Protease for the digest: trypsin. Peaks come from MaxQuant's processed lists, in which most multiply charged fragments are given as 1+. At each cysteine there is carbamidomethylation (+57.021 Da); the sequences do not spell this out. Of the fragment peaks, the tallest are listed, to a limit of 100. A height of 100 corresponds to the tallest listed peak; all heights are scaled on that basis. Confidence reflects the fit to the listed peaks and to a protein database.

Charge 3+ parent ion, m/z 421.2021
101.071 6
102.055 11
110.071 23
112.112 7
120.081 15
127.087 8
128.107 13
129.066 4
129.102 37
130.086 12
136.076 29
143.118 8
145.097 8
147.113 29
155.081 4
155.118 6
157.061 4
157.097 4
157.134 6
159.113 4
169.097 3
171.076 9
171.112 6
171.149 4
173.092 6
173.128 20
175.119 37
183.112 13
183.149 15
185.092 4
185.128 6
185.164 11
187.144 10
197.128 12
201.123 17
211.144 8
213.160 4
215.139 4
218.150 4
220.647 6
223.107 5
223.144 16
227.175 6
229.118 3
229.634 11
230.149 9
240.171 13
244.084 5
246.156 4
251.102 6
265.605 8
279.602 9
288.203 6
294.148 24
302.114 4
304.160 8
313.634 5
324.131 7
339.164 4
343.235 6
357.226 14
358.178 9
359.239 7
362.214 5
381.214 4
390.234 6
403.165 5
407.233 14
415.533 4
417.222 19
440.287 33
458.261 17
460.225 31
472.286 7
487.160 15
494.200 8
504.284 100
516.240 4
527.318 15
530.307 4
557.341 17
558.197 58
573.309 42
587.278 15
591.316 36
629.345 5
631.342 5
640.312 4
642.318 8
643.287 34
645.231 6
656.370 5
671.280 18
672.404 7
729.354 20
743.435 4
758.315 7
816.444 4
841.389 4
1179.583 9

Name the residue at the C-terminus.
That is lysine (K).

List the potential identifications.
SM(+15.99)HDALSPLM(+15.99)K (confident, 98%)

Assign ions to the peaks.
147.11 [y1]; 294.15 [y2]; 407.23 [y3]; 504.28 [y4]; 591.32 [y5]; 487.16 [b4]; 244.08 [b4^2]; 558.20 [b5]; 279.60 [b5^2]; 671.28 [b6]; 758.32 [b7]; 129.10 [y1-H2O]; 130.09 [y1-NH3]; 230.15 [y2-CH4SO]; 343.24 [y3-CH4SO]; 440.29 [y4-CH4SO]; 527.32 [y5-CH4SO]; 573.31 [y5-H2O]; 171.08 [b2-CH4SO]; 494.20 [b5-CH4SO]; 643.29 [a6]; 324.13 [int. HDA]; 358.18 [int. PLM(+15.99)]; 110.07 [Imm-H]